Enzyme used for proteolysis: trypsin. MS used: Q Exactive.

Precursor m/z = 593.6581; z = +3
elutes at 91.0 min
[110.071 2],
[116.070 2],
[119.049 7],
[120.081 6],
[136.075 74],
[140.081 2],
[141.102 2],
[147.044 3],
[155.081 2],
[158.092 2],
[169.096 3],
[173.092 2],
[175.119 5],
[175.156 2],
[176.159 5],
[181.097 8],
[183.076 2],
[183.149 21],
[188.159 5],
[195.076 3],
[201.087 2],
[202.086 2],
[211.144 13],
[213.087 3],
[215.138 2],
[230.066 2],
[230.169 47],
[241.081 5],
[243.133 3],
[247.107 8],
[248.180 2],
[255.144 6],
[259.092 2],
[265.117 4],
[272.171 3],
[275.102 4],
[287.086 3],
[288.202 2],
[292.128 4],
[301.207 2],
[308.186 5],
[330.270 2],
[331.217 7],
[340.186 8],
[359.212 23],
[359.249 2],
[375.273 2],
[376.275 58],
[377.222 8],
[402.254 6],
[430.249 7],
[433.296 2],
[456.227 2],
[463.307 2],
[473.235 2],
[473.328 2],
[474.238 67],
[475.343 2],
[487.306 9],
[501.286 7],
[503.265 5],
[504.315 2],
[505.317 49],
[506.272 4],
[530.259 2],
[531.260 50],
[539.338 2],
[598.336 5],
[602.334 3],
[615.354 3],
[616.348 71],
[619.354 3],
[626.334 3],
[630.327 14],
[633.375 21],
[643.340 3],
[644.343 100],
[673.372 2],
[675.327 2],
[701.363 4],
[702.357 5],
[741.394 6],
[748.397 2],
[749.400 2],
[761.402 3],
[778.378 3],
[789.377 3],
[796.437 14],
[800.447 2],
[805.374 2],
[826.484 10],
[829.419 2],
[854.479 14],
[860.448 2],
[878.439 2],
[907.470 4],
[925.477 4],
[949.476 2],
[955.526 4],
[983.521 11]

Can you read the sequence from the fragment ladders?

The precursor at m/z 593.6581, charge 3+, has a neutral mass of 1777.952 Da.

y ladder as read from the C-terminus, with water plus a proton (19.018) as the base:
y1 376.275: +357.257 = K(+229.16)
y2 505.317: +129.042 = E
y3 633.375: +128.058 = Q
y4 796.437: +163.062 = Y
y5 925.477: +129.040 = E
The last y ion falls 853.48 short of MH+, which corresponds to an unresolved gap

From the N-terminus, the b series, with one proton (1.007) as its origin:
b1 359.212: +358.205 = E with the terminal +229.16
b2 474.238: +115.026 = a mass that would fit D
b3 531.260: +57.022 = G
b4 644.343: +113.083 = L/I
b5 741.394: +97.051 = P
b6 854.479: +113.085 = L/I
b7 983.521: +129.042 = E

Partial sequence: [TMT6plex]-E{115.026}GLPLEYQEK[TMT6plex]. Any L could be I.

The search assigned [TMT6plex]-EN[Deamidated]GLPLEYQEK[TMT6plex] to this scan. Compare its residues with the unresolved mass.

Gap 115.026 -> N[Deamidated] (115.027)
The peptide's calculated mass is 1777.950 Da.

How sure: almost certain
Peak annotations:
ion	m/z
y1	376.28
y2	505.32
y3	633.38
y4	796.44
y5	925.48
b1	359.21
b2	474.24
b3	531.26
b4	644.34
b5	741.39
b6	854.48
b7	983.52
y1-NH3	359.25
y2-H2O	487.31
y3-NH3	616.35
y3-H2O 2+	308.19
y5-H2O	907.47
b2-H2O	456.23
b4-H2O	626.33
a1	331.22
a3	503.27
a6	826.48
a7	955.53
int(LP-CO)	183.15
int(LP)	211.14
int(LE-CO)	215.14
int(LE)	243.13
int(YQ)	292.13
int(PLE)	340.19
immonium Y	136.08
whole tag	230.17